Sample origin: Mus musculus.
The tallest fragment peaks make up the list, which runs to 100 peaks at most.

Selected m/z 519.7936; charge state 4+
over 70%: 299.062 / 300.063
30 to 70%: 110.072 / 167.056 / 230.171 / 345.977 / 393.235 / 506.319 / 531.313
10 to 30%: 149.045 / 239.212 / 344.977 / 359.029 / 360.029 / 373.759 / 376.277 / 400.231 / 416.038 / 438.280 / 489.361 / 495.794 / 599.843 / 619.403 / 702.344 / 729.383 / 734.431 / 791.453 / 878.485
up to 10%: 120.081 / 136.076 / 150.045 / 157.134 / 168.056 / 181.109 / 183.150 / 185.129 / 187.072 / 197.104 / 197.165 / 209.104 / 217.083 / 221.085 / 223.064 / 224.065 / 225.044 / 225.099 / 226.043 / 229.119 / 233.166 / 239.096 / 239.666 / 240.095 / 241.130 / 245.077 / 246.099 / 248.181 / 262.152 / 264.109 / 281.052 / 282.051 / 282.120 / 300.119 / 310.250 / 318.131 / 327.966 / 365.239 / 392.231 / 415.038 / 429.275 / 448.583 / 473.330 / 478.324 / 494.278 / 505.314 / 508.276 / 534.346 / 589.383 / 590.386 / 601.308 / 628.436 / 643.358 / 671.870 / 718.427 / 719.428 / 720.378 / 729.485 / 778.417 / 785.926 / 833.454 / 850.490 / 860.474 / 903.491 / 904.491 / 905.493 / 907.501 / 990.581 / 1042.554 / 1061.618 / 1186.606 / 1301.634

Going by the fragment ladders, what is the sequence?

The precursor, m/z 519.7936 with charge state 4+, has neutral mass 2075.145 Da.

y-ion ladder, read starting at the C-terminus, from H2O plus a proton (19.018):
y1 376.277: +357.259 = K(+229.16)
y2 489.361: +113.084 = L/I
y? 990.581: +501.220 = a stretch of undetermined residues
y? 1061.618: +71.037 = A
MH+ - last y ion: 1014.53 = a stretch of undetermined residues

b ladder, starting at 1.007 for a proton, read from the N-terminus:
b1 393.235: +392.228 = Y with the terminal +229.16
b2 506.319: +113.084 = L/I
b3 619.403: +113.084 = L/I
b4 734.431: +115.028 = possibly D
b5 791.453: +57.022 = G
b6 878.485: +87.032 = S

b 878.485 plus y 1061.618 differs from the neutral mass plus two protons by 137.06 = H

That gives (tmt)-YLL<gap 115.028>GSHA<gap 501.220>LK(tmt); these steps do not settle the rest. I and L are not distinguished.

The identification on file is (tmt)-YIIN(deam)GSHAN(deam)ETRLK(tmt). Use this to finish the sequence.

- N(deam): calculated 115.027, observed 115.028
- N(deam)ETR: calculated 501.218, observed 501.220
The whole peptide comes to 2075.142 Da, against 2075.145 measured.

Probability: 99%
Assigned peaks: y1 +K(tmt) 376.277, y2 +L 489.361, y4++ +TR 373.759, y5++ +E 438.280, y6 +N(deam) 990.581, y6++ 495.794, y7 +A 1061.618, y7++ 531.313, y8++ +H 599.843, y8+++ 400.231, y9++ +S 643.358, y10++ +G 671.870, y11++ +N(deam) 729.383, y12++ +I 785.926, b1 +(tmt)-Y 393.235, b2 +I 506.319, b3 +I 619.403, b4 +N(deam) 734.431, b5 +G 791.453, b6 +S 878.485, b7++ +H 508.276, b9++ +AN(deam) 601.308, y3-NH3 628.436, y4-NH3 729.485, y5-H2O++ 429.275, y11-H2O++ 720.378, b6-H2O 860.474, a1 365.239, a2 478.324, a6 850.490, internal HA-CO 181.109, internal AN(deam) 187.072, internal SH-CO 197.104, internal HA 209.104, internal N(deam)E-CO 217.083, internal SH 225.099, internal IN(deam) 229.119, internal N(deam)E 245.077, internal GSH-H2O 264.109, internal GSH 282.120, H immonium 110.072, Y immonium 136.076, tag ion 230.171